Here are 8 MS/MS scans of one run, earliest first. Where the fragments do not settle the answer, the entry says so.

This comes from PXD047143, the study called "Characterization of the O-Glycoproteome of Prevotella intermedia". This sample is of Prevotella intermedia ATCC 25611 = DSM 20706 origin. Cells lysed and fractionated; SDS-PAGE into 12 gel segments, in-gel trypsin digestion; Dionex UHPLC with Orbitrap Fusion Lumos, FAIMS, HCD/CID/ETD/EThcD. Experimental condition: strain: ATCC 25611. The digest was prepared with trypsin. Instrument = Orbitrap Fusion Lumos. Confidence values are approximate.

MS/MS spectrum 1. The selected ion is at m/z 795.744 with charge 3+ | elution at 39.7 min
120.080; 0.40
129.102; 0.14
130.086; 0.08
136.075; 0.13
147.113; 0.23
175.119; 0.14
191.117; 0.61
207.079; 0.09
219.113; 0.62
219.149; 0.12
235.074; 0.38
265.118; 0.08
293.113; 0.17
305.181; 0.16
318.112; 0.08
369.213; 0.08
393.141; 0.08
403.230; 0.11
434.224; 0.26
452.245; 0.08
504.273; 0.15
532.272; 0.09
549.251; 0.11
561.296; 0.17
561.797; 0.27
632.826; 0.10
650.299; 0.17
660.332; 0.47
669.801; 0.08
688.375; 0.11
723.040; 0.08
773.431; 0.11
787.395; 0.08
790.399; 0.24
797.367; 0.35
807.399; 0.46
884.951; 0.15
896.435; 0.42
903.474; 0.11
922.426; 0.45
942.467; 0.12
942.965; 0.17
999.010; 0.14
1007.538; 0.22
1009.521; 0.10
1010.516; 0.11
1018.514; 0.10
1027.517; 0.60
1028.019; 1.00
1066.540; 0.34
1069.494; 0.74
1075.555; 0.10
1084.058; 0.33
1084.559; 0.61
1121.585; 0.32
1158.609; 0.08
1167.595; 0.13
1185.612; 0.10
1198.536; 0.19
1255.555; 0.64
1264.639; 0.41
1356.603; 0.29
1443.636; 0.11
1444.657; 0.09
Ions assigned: no ion series assigned
Top hit: no confident match

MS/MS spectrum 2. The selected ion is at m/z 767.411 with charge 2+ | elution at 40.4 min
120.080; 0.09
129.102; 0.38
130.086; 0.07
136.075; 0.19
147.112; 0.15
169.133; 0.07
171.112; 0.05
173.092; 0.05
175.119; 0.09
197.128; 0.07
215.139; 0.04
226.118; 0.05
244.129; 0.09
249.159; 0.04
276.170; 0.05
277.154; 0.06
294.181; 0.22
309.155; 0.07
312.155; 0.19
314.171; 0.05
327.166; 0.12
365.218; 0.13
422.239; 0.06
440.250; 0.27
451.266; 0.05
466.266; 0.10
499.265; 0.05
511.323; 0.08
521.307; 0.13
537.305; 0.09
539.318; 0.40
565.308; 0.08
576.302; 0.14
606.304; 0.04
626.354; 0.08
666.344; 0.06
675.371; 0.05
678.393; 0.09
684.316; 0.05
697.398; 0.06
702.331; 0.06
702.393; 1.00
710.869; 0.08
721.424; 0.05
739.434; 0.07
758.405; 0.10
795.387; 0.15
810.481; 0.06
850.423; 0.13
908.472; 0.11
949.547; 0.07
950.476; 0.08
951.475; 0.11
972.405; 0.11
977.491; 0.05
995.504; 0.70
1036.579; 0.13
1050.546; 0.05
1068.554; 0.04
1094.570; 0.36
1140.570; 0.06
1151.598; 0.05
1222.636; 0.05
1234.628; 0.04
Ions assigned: 147.112: y1 +K; 294.181: y2 +F; 365.218: y3 +A; 466.266: y4 +T; 537.305: y5 +A; 666.344: y6 +E; 795.387: y7 +E; 908.472: y8 +I; 995.504: y9 +S; 1094.570: y10 +V; 197.128: b2 +[+26.0157]-LG; 312.155: b3 +D; 440.250: b4 +K; 539.318: b5 +V; 626.354: b6 +S; 739.434: b7 +I; 499.265: b9++ +EE; 1068.554: b10 +A; 129.102: y1-H2O; 130.086: y1-NH3; 276.170: y2-H2O; 277.154: y2-NH3; 977.491: y9-H2O; 422.239: b4-H2O; 521.307: b5-H2O; 721.424: b7-H2O; 1050.546: b10-H2O; 1151.598: b11-H2O; 576.302: b11-H2O++; 1222.636: b12-H2O; 169.133: a2; 511.323: a5; 758.405: prec-H2O++; 173.092: AT internal; 244.129: DK internal; 120.080: imm. F
Top hit: [+26.0157]-LGDKVSIEEATAFK
Conf.: 75%
Alternatives: none close

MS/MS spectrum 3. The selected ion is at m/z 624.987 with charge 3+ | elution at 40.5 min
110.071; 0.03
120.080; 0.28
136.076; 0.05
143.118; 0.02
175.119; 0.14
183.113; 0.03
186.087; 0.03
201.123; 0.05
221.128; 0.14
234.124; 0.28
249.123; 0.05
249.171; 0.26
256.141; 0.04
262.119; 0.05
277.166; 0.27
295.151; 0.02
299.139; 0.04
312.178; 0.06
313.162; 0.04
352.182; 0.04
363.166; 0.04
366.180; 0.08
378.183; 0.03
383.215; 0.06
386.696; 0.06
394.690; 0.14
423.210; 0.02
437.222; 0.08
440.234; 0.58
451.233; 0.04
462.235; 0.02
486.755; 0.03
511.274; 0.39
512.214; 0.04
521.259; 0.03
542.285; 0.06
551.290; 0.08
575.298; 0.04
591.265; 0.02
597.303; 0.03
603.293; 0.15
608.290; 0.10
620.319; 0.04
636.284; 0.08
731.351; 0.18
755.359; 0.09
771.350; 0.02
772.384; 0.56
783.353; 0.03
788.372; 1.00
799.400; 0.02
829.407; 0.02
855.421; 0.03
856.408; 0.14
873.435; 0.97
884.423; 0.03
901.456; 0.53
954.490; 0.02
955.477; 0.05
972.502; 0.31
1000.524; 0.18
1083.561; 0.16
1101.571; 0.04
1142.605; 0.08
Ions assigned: 175.119: y1 +R; 312.178: y2 +H; 383.215: y3 +A; 511.274: y5 +AG; 256.141: y5++; 313.162: y6++ +N; 772.384: y7 +F; 386.696: y7++; 873.435: y8 +T; 437.222: y8++; 972.502: y9 +V; 486.755: y9++; 1142.605: y11 +GL; 277.166: b2 +[+26.0157]-LH; 440.234: b3 +Y; 603.293: b4 +Y; 731.351: b5 +Q; 366.180: b5++; 788.372: b6 +G; 394.690: b6++; 901.456: b7 +L; 451.233: b7++; 1000.524: b8 +V; 1101.571: b9 +T; 551.290: b9++; 295.151: y2-NH3; 423.210: y4-NH3; 608.290: y6-NH3; 755.359: y7-NH3; 378.183: y7-NH3++; 855.421: y8-H2O; 856.408: y8-NH3; 954.490: y9-H2O; 955.477: y9-NH3; 771.350: b6-NH3; 884.423: b7-NH3; 1083.561: b9-H2O; 542.285: b9-H2O++; 249.171: a2; 575.298: a4; 183.113: VT-H2O internal; 186.087: QG internal; 201.123: VT internal; 221.128: TF-CO internal; 234.124: FN-CO internal; 249.123: TF internal; 262.119: FN internal; 363.166: TFN internal; 462.235: YQGL internal; 512.214: YYQG internal; 110.071: imm. H; 120.080: imm. F; 136.076: imm. Y
Top hit: [+26.0157]-LHYYQGLVTFNAGAHR
Conf.: 90%
Alternatives: none close

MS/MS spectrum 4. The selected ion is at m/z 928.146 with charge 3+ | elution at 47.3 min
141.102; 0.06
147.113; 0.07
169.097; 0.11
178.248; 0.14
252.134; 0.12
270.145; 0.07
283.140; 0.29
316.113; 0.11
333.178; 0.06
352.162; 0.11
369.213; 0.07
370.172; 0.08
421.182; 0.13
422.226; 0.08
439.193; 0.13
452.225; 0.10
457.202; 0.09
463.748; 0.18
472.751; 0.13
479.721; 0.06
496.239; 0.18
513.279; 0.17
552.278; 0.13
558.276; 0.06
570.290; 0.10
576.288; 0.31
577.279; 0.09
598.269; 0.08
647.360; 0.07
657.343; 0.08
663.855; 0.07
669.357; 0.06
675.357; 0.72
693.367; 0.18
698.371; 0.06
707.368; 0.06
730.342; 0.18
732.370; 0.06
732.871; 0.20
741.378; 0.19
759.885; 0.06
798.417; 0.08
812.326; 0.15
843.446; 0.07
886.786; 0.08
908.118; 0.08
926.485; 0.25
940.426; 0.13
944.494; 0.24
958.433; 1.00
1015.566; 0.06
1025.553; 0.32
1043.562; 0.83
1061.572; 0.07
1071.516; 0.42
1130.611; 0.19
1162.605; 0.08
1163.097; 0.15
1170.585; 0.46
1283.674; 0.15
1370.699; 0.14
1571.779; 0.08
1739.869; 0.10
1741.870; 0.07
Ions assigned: 147.113: y1 +K; 333.178: y3 +AD; 496.239: y4 +Y; 730.342: y6 +SF; 958.433: y8 +PM; 479.721: y8++; 1071.516: y9 +L; 1170.585: y10 +V; 1283.674: y11 +I; 1370.699: y12 +S; 1571.779: y14 +NS; 1739.869: y16 +PA; 576.288: b5; 675.357: b6 +V; 843.446: b8 +PA; 422.226: b8++; 944.494: b9 +T; 472.751: b9++; 1043.562: b10 +V; 940.426: y8-H2O; 577.279: y10-NH3++; 558.276: b5-H2O; 657.343: b6-H2O; 926.485: b9-H2O; 463.748: b9-H2O++; 1025.553: b10-H2O; 513.279: b10-H2O++; 741.378: b15-H2O++; 798.417: b16-NH3++; 647.360: a6; 1015.566: a10; 141.102: PA-CO internal; 169.097: PA internal; 252.134: PAT-H2O internal; 270.145: PAT internal; 283.140: PAN internal; 369.213: VPAT internal; 370.172: PANS internal; 457.202: PANSS internal; 570.290: PANSSI internal
Top hit: QLHS[-18.0106]QVPATVPANSSIVLPMSFYADK
Conf.: 75%
Alternatives: QLHSQVPAT[-18.0106]VPANSSIVLPMSFYADK (5%)
The peaks do not settle the modification site.

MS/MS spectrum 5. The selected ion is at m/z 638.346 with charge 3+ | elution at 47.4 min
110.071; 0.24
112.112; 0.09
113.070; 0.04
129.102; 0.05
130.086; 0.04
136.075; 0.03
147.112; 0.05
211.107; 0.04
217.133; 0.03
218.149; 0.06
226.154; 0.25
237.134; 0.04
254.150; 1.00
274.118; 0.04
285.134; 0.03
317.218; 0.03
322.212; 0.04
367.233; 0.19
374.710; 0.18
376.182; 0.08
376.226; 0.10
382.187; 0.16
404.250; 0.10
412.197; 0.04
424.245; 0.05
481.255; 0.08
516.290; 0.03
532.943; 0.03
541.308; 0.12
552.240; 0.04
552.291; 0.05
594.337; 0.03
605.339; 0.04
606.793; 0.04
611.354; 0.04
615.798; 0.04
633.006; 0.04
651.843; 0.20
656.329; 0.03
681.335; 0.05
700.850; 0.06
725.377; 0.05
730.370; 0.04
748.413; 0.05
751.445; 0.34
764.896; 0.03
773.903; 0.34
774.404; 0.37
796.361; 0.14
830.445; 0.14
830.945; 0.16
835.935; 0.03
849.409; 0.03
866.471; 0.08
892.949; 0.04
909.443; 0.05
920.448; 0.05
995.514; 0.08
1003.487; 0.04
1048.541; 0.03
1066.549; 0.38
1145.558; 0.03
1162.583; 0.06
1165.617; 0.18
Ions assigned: 147.112: y1 +K; 218.149: y2 +A; 317.218: y3 +V; 404.250: y4 +S; 541.308: y5 +H; 751.445: y7 +PL; 376.226: y7++; 866.471: y8 +D; 995.514: y9 +E; 1066.549: y10 +A; 1165.617: y11 +V; 651.843: y12++ +H; 725.377: y13++ +F; 773.903: y14++ +P; 830.445: y15++ +I; 254.150: b2 +[+26.0157]-IN; 367.233: b3 +I; 611.354: b5 +PF; 748.413: b6 +H; 374.710: b6++; 424.245: b7++ +V; 1162.583: b10 +AED; 129.102: y1-H2O; 130.086: y1-NH3; 1048.541: y10-H2O; 764.896: y14-H2O++; 1145.558: b10-NH3; 112.112: a1; 226.154: a2; 237.134: HV internal; 285.134: FH internal; 382.187: PFH internal; 481.255: PFHV internal; 552.291: PFHVA internal; 605.339: PLHSVA internal; 681.335: PFHVAE internal; 110.071: imm. H; 774.404: y14++ iso1; 830.945: y15++ iso1
Top hit: [+26.0157]-INIPFHVAEDPLHSVAK
Conf.: 80%
Alternatives: none close

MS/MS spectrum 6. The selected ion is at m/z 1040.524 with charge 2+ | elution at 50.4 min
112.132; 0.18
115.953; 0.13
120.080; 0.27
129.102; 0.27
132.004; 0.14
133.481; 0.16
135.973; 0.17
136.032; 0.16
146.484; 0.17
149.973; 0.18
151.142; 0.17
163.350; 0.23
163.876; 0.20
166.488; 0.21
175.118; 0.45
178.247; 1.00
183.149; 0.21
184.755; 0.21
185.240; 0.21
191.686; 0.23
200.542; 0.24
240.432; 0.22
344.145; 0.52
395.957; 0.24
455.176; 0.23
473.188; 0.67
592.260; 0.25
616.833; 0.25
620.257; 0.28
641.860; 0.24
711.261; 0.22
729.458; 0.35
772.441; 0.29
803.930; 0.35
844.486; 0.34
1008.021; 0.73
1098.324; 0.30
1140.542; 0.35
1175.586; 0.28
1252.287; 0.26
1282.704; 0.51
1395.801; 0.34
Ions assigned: 175.118: y1 +R; 729.458: y6; 844.486: y7 +D; 616.833: y10++ +QM[+15.9949]I; 803.930: y13++ +FLN; 344.145: b3 +DDL; 473.188: b4 +E; 620.257: b5 +F; 1282.704: y11-CH4SO; 455.176: b4-H2O; 592.260: a5; 1008.021: prec-CH4SO++; 120.080: imm. F
Top hit: DDLEFLNQM[+15.9949]IDKELIAR picked at isotope +1
Conf.: 90%
Alternatives: none close

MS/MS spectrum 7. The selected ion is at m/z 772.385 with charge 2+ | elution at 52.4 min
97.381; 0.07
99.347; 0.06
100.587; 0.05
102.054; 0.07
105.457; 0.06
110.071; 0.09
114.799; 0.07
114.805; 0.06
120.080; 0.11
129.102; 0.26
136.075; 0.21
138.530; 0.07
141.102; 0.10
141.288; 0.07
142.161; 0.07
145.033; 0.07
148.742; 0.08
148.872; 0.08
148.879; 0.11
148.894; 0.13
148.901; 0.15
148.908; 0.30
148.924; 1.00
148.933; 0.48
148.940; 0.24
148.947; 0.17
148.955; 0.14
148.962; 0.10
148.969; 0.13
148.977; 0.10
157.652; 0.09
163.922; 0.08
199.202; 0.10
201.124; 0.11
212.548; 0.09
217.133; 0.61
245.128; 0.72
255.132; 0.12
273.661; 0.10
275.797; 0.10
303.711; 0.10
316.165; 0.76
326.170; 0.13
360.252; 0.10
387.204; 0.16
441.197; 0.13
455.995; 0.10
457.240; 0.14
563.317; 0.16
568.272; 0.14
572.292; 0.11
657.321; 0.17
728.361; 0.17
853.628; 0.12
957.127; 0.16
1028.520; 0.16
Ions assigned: 572.292: y5; 1028.520: y10; 245.128: b2 +[+26.0157]-FA; 316.165: b3 +A; 387.204: b4 +A; 217.133: a2; 326.170: PDL internal; 441.197: PDLD internal; 102.054: imm. E; 120.080: imm. F
Top hit: [+26.0157]-FAAAEGAEKAPDLDI
Conf.: 40%
Alternatives: none close

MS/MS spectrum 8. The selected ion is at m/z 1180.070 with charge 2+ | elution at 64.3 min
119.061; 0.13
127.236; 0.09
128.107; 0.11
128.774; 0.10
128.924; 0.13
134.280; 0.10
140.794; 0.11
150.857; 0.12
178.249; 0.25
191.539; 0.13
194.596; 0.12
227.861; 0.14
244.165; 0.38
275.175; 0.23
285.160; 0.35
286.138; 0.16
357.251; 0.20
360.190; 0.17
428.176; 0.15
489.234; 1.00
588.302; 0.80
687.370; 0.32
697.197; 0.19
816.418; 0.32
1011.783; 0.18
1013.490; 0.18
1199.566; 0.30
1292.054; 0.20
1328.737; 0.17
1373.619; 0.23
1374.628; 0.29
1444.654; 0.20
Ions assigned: 244.165: y2 +PK; 357.251: y3 +L; 1013.490: y8; 1199.566: y10 +AD; 1373.619: y12 +SS; 1444.654: y13 +A; 360.190: b3 +[+42.0106]-LFG; 489.234: b4 +E; 588.302: b5 +V; 687.370: b6 +V; 816.418: b7 +E; 285.160: b2-H2O; 128.107: a1; 275.175: a2; 286.138: GEV internal; 1374.628: y12 iso1
Top hit: [+42.0106]-LFGEVVEVASSADDNYTYLPK
Conf.: 90%
Alternatives: none close